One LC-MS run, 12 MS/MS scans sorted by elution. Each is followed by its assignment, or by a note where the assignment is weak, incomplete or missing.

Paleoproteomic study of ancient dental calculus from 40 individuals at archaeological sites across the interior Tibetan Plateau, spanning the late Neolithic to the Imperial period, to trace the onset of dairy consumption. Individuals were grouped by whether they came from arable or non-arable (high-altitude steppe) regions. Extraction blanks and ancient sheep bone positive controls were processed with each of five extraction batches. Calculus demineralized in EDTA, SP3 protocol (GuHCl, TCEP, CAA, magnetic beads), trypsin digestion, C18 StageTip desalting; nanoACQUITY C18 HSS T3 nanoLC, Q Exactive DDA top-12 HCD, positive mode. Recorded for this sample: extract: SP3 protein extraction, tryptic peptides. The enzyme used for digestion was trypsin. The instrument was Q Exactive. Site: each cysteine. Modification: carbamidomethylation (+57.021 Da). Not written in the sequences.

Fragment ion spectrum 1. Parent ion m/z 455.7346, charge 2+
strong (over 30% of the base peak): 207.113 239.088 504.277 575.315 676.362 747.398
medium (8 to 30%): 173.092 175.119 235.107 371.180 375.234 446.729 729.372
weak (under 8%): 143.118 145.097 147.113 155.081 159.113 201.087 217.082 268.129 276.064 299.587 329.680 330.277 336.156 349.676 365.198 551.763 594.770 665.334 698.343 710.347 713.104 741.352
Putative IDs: {"YATAQ[Deamidated]VTR": "confident, 99%"}
Modified residues: deamidation on Q5; Bond coverage: 6 of 7
Peak assignments: 676.362 -> y6; 207.113 -> a2; 504.277 -> y4; 575.315 -> y5; 747.398 -> y7; 235.107 -> b2; 175.119 -> y1; 375.234 -> y3; 173.092 -> AT internal; 446.729 -> parent-H2O^2+; 365.198 -> y7-H2O^2+; 155.081 -> AT-H2O internal; 329.680 -> y6-H2O^2+; 145.097 -> AT-CO internal; 201.087 -> AQ[Deamidated] internal; 336.156 -> b3

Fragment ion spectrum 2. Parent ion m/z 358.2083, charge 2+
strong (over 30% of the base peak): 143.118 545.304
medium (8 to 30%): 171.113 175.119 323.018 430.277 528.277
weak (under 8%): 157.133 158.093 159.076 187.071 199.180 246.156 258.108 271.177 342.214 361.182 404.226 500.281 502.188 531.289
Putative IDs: {"IGDLAAR": "tentative, 60%"}
Peak assignments: 545.304 -> y5; 143.118 -> a2; 430.277 -> y4; 175.119 -> y1; 171.113 -> b2; 528.277 -> y5-NH3; 246.156 -> y2; 158.093 -> y1-NH3

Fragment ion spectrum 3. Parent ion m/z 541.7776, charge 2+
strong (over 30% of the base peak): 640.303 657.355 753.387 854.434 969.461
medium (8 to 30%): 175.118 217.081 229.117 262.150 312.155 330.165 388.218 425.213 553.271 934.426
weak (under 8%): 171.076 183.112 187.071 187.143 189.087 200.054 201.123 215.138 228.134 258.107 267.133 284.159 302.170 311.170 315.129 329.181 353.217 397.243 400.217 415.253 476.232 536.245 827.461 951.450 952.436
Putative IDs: {"LN[Deamidated]TLSQYSR": "confident, 99%"}
Modified residues: deamidation on N2; Bond coverage: 8 of 8
Peak assignments: 640.303 -> y5; 969.461 -> y8; 753.387 -> y6; 854.434 -> y7; 553.271 -> y4; 425.213 -> y3; 312.155 -> b3-H2O; 229.117 -> b2; 330.165 -> b3; 175.118 -> y1; 262.150 -> y2; 217.081 -> N[Deamidated]T internal; 329.181 -> LSQ internal; 187.143 -> TL-CO internal; 952.436 -> y8-NH3; 951.450 -> y8-H2O; 311.170 -> LSQ-H2O internal; 189.087 -> N[Deamidated]T-CO internal; 302.170 -> a3; 215.138 -> TL internal; 476.232 -> y8-H2O^2+; 201.123 -> a2; 536.245 -> y4-NH3

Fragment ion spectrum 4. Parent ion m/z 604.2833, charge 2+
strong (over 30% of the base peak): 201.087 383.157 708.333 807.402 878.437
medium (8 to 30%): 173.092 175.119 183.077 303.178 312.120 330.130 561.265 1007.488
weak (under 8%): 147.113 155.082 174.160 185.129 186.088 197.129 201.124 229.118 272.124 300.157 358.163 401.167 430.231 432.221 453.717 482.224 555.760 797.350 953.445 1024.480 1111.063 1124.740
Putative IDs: {"EAEAVFEQ[Deamidated]QR": "fairly confident, 90%", "EAEAVFEQQ[Deamidated]R": "doubtful, 10%"}
Modified residues: deamidation on Q8; Bond coverage: 8 of 9
Peak assignments (first sequence): 708.333 -> y5; 807.402 -> y6; 201.087 -> b2; 383.157 -> b4-H2O; 878.437 -> y7; 312.120 -> b3-H2O; 183.077 -> b2-H2O; 561.265 -> y4; 1007.488 -> y8; 173.092 -> a2; 303.178 -> y2; 175.119 -> y1; 330.130 -> b3; 432.221 -> y3; 272.124 -> AEA internal; 482.224 -> b5-H2O; 401.167 -> b4; 300.157 -> EAV internal

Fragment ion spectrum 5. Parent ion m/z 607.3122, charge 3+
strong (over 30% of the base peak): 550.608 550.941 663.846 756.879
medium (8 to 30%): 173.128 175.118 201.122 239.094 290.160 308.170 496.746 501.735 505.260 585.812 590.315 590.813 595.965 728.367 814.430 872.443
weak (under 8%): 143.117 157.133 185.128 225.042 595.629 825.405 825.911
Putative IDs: {"GLHGEFGLP[Oxidation]GPAGPRGER": "doubtful, 35%"}
Peak assignments: 756.879 -> y15^2+; 550.941 -> y16^3+ M+1; 550.608 -> y16^3+; 663.846 -> y13^2+; 308.170 -> b3; 290.160 -> b3-H2O; 505.260 -> y10^2+; 728.367 -> y14^2+; 175.118 -> y1; 590.315 -> y12^2+; 496.746 -> y10-NH3^2+; 143.117 -> a2; 825.405 -> y16^2+

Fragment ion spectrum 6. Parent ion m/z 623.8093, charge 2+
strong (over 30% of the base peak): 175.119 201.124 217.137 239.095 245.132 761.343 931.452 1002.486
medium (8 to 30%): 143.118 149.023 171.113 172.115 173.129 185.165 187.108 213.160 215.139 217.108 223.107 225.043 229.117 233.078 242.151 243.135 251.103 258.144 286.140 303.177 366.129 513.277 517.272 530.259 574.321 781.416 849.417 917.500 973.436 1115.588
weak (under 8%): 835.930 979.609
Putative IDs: {"MLAGLEDVN[Deamidated]AGR": "confident, 98%"}
Modified residues: deamidation on N9; Bond coverage: 6 of 11
Peak assignments: 217.137 -> a2; 1002.486 -> y10; 245.132 -> b2; 175.119 -> y1; 931.452 -> y9; 761.343 -> y7; 303.177 -> y3; 242.151 -> LAG internal; 215.139 -> LE-CO internal; 143.118 -> GL-CO internal; 517.272 -> y5; 171.113 -> GL internal; 286.140 -> VN[Deamidated]A internal; 243.135 -> LE internal

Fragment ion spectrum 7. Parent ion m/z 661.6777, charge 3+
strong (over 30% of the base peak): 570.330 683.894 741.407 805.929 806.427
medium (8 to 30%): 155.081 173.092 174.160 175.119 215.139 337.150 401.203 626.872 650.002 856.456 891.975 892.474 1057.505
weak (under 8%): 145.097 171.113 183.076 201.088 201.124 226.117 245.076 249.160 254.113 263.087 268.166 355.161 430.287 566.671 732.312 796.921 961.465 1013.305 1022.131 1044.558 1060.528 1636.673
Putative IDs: {"EAATEN[Deamidated]NIGVLEPVDRVR": "fairly confident, 95%"}
Modified residues: deamidation on N6; Bond coverage: 9 of 17
Peak assignments: 741.407 -> y13^2+; 683.894 -> y12^2+; 806.427 -> y14^2+ M+1; 805.929 -> y14^2+; 570.330 -> y10^2+; 173.092 -> a2; 856.456 -> y15^2+; 626.872 -> y11^2+; 175.119 -> y1; 891.975 -> y16^2+; 183.076 -> b2-H2O; 430.287 -> y3; 254.113 -> b3-H2O; 796.921 -> y14-H2O^2+; 355.161 -> b4-H2O; 201.088 -> b2; 245.076 -> EN[Deamidated] internal; 171.113 -> IG internal

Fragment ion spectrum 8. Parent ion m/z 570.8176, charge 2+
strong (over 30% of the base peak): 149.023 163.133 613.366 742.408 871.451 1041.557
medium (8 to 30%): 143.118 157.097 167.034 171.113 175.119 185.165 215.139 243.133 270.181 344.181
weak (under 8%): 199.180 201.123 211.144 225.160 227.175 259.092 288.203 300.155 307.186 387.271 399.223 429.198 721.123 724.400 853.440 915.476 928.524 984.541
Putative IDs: {"VGLEQ[Deamidated]PEVLR": "confident, 99%"}
Modified residues: deamidation on Q5; Bond coverage: 8 of 9
Peak assignments: 613.366 -> y5; 871.451 -> y7; 742.408 -> y6; 1041.557 -> y9; 243.133 -> LE internal; 175.119 -> y1; 143.118 -> GL-CO internal; 270.181 -> b3; 171.113 -> GL internal; 215.139 -> LE-CO internal; 157.097 -> b2; 387.271 -> y3; 307.186 -> y5^2+; 259.092 -> EQ[Deamidated] internal; 300.155 -> GLE internal; 288.203 -> y2; 724.400 -> y6-H2O; 399.223 -> b4; 984.541 -> y8; 429.198 -> GLEQ[Deamidated] internal

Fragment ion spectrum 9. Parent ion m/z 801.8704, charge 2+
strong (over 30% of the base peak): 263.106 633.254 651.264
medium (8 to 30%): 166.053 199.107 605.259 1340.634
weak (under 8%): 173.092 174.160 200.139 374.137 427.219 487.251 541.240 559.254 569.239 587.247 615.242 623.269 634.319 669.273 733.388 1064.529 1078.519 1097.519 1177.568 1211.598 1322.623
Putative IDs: {"TAAKDFVTTEFEPM[Oxidation]": "fairly confident, 90%", "TAAKDFVTTEFEP[Oxidation]M": "doubtful, 10%"}
Modified residues: oxidation on M14; Bond coverage: 8 of 13; Termini: one end was not made by the enzyme
Peak assignments (first sequence): 263.106 -> y2; 166.053 -> y1; 1340.634 -> b12; 199.107 -> y2-CH4SO; 733.388 -> b7; 374.137 -> y3-H2O; 173.092 -> b2; 1322.623 -> b12-H2O; 634.319 -> b6; 1064.529 -> b10; 200.139 -> AK internal; 487.251 -> b5; 1211.598 -> b11

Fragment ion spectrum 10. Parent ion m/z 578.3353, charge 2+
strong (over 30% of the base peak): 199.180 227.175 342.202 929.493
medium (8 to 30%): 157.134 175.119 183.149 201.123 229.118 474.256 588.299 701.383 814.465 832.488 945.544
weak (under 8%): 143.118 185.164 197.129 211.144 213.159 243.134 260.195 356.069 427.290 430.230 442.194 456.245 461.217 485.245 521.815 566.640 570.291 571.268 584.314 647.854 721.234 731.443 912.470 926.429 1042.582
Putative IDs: {"LIDIINPTQ[Deamidated]K": "fairly confident, 95%"}
Modified residues: deamidation on Q9; Bond coverage: 6 of 9
Peak assignments: 929.493 -> y8; 199.180 -> a2; 342.202 -> b3; 227.175 -> b2; 701.383 -> y6; 474.256 -> y4; 588.299 -> y5; 201.123 -> ID-CO internal; 814.465 -> y7; 229.118 -> ID internal; 456.245 -> y4-H2O; 1042.582 -> y9; 912.470 -> y8-NH3; 442.194 -> NPTQ[Deamidated] internal; 571.268 -> y5-NH3; 570.291 -> y5-H2O

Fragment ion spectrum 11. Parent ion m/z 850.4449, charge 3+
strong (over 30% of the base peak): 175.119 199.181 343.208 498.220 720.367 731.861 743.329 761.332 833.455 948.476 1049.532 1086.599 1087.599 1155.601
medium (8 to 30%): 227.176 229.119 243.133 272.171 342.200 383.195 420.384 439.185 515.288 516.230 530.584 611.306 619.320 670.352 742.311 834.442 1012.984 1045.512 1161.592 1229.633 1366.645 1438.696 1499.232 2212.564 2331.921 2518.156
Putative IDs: {"LDGYALRVPTPTGSATDLTFEAPR picked at isotope +1": "fairly confident, 90%"}
Modified residues: none; Bond coverage: 10 of 23
Peak assignments: 1049.532 -> y9; 720.367 -> y6; 833.455 -> y7; 1087.599 -> b10 M+1; 175.119 -> y1; 1086.599 -> b10; 948.476 -> y8; 343.208 -> y3; 731.861 -> y14^2+; 619.320 -> y5; 229.119 -> b2; 272.171 -> y2

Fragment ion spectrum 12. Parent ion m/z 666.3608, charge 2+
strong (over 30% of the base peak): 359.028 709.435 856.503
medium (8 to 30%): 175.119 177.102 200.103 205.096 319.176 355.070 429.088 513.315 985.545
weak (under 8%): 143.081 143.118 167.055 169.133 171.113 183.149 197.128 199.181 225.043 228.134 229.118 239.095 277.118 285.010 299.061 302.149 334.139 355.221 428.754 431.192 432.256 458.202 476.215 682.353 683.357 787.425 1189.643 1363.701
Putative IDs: {"AAGFQ[Deamidated]FPVGPIAR": "confident, 99%"}
Modified residues: deamidation on Q5; Bond coverage: 7 of 12
Peak assignments: 709.435 -> y7; 856.503 -> y8; 985.545 -> y9; 513.315 -> y5; 200.103 -> b3; 175.119 -> y1; 205.096 -> GF internal; 177.102 -> GF-CO internal; 334.139 -> GFQ[Deamidated] internal; 355.221 -> y7^2+; 476.215 -> b5; 1189.643 -> y11; 197.128 -> PV internal; 277.118 -> FQ[Deamidated] internal; 458.202 -> b5-H2O; 428.754 -> y8^2+; 143.081 -> b2; 169.133 -> PV-CO internal